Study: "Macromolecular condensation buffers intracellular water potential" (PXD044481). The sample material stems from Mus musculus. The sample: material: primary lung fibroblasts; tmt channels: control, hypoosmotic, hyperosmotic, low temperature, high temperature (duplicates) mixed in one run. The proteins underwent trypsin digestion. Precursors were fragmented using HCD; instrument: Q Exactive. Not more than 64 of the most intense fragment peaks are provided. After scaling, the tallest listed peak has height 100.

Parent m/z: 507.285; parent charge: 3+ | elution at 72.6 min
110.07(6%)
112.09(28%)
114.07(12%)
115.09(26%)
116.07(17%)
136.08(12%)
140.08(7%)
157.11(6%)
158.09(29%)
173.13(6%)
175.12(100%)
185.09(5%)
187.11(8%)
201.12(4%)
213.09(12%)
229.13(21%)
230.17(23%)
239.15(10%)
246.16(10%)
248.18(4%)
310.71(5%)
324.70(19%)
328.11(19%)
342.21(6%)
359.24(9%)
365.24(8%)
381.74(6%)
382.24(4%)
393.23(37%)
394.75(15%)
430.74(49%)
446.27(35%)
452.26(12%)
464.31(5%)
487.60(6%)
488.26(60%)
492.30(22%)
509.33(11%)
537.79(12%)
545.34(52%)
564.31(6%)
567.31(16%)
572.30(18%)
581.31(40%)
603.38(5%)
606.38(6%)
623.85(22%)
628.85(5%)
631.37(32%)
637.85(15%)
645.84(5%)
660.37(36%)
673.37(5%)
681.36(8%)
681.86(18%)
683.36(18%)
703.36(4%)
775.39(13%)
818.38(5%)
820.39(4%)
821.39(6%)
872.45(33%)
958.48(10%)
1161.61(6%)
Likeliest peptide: [TMT6plex]-YVRPDDVSLAR - 0.99
Mods: a TMT 6/10/11-plex tag on the N-terminus
Monoisotopic mass: 1518.8357 Da
Explained intensity: 76%
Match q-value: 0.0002
Protein match: Importin-4 (Ipo4, Q8VI75)
Location: 190-200
Taxon: Mus musculus
Order not fixed by the main ion series: none
Peak assignments:
110.07(6%) = none
112.09(28%) = immonium R-17
114.07(12%) = none
115.09(26%) = none
116.07(17%) = none
136.08(12%) = immonium Y
140.08(7%) = none
157.11(6%) = y1-18
158.09(29%) = y1-17
173.13(6%) = internal SL-28
175.12(100%) = y1
185.09(5%) = internal PD-28
187.11(8%) = internal VS
201.12(4%) = internal SL
213.09(12%) = internal PD
229.13(21%) = y2-17
230.17(23%) = cleaved tag
239.15(10%) = none
246.16(10%) = y2
248.18(4%) = none
310.71(5%) = none
324.70(19%) = b3^2+
328.11(19%) = internal PDD
342.21(6%) = y3-17
359.24(9%) = y3
365.24(8%) = a1
381.74(6%) = none
382.24(4%) = none
393.23(37%) = b1
394.75(15%) = none
430.74(49%) = b5^2+
446.27(35%) = y4
452.26(12%) = none
464.31(5%) = a2
487.60(6%) = none
488.26(60%) = b6^2+
492.30(22%) = b2
509.33(11%) = none
537.79(12%) = b7^2+
545.34(52%) = y5
564.31(6%) = y10^2+
567.31(16%) = none
572.30(18%) = b8-18^2+
581.31(40%) = b8^2+
603.38(5%) = none
606.38(6%) = none
623.85(22%) = none
628.85(5%) = b9-18^2+
631.37(32%) = b3-17
637.85(15%) = b9^2+
645.84(5%) = none
660.37(36%) = y6
673.37(5%) = b10^2+
681.36(8%) = none
681.86(18%) = none
683.36(18%) = none
703.36(4%) = none
775.39(13%) = y7
818.38(5%) = none
820.39(4%) = none
821.39(6%) = none
872.45(33%) = y8
958.48(10%) = b6-17
1161.61(6%) = b8